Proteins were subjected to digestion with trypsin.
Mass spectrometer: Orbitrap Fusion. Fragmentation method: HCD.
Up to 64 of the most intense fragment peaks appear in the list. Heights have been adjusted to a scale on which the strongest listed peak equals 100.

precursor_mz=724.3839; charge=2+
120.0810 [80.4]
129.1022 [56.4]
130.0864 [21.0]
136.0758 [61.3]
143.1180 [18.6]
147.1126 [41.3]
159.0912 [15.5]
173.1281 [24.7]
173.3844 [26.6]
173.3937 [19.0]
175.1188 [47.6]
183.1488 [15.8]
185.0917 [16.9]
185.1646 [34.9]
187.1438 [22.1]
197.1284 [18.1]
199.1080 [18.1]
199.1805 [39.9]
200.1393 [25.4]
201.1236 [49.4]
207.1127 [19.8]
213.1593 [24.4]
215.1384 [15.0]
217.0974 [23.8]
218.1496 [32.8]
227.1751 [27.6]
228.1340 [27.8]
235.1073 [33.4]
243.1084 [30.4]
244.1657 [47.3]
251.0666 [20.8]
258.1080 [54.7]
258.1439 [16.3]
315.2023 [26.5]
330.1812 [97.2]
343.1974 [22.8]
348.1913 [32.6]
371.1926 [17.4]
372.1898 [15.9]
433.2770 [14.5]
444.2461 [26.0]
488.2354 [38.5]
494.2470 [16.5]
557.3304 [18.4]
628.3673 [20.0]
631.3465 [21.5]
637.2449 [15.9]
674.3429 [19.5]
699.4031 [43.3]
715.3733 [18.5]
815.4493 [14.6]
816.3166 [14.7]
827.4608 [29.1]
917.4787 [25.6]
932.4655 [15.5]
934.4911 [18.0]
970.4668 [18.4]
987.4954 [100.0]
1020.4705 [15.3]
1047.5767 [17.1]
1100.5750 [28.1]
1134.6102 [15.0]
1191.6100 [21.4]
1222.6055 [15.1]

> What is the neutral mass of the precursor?
1446.753 Da, which is the difference m/z − 1.00728 multiplied by 2.

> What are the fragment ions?
y1 +K 147.11 | y2 +P 244.17 | y3 +A 315.20 | y4 +E 444.25 | y5 +L 557.33 | y6 +A 628.37 | y7 +A 699.40 | y8 +Q 827.46 | y9 +C(cam) 987.50 | y9(2+) 494.25 | y10 +L 1100.58 | b2 +FS 235.11 | b3 +L 348.19 | y1-H2O 129.10 | y1-NH3 130.09 | y9-NH3 970.47 | b2-H2O 217.10 | b3-H2O 330.18 | a2 207.11 | precursor-H2O(2+) 715.37 | int(SL-CO) 173.13 | int(LL-CO) 199.18 | int(SL) 201.12 | int(LL) 227.18 | immonium F 120.08

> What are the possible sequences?
FSLLC(cam)QAALEAPK
ID confidence: 0.99
Other contenders: none

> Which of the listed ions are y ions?
y1, y2, y3, y4, y5, y6, y7, y8, y9 and y10.

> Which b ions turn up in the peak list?
b2 and b3.